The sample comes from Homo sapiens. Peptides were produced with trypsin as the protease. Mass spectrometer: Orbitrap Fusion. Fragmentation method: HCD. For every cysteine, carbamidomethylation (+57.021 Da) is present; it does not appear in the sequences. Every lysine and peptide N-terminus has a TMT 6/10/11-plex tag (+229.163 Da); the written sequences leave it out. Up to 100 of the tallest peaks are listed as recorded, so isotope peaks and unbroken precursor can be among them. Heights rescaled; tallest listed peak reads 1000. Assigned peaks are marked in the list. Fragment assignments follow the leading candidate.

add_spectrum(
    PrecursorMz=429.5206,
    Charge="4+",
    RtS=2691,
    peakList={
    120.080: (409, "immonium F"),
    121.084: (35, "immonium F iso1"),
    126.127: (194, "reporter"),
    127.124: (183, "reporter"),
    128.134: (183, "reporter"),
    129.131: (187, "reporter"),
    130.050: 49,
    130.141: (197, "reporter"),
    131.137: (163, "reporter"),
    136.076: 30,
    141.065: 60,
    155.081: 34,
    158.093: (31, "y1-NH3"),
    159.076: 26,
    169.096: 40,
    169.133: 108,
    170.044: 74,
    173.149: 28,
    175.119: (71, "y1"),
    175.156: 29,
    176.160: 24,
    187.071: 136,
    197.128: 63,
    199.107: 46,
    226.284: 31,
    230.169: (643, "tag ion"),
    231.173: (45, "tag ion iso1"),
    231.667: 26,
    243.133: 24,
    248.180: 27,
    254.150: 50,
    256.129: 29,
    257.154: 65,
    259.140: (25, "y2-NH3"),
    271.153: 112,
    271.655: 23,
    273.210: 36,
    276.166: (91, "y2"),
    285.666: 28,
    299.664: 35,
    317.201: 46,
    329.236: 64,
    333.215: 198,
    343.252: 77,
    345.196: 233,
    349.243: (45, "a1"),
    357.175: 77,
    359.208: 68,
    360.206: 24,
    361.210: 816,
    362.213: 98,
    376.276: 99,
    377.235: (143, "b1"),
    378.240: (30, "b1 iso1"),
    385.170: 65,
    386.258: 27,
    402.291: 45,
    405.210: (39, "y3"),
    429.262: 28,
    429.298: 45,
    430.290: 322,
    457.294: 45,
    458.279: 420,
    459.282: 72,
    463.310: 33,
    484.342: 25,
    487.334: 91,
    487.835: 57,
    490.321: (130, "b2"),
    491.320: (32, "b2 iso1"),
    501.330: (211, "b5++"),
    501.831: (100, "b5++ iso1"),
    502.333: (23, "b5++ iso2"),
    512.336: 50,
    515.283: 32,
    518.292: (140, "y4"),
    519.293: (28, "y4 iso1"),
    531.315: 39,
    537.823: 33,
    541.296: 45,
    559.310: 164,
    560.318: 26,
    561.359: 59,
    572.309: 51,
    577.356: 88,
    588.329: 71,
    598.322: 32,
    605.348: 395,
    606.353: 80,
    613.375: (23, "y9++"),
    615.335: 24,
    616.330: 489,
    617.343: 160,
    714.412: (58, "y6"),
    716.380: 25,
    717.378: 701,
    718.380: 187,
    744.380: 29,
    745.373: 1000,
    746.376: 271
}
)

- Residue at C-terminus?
  R, that is, arginine.

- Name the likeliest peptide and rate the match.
  FIPGKPVLETR
Estimated probability: 99%
Not ruled out: n/a

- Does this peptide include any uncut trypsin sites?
  No site was missed.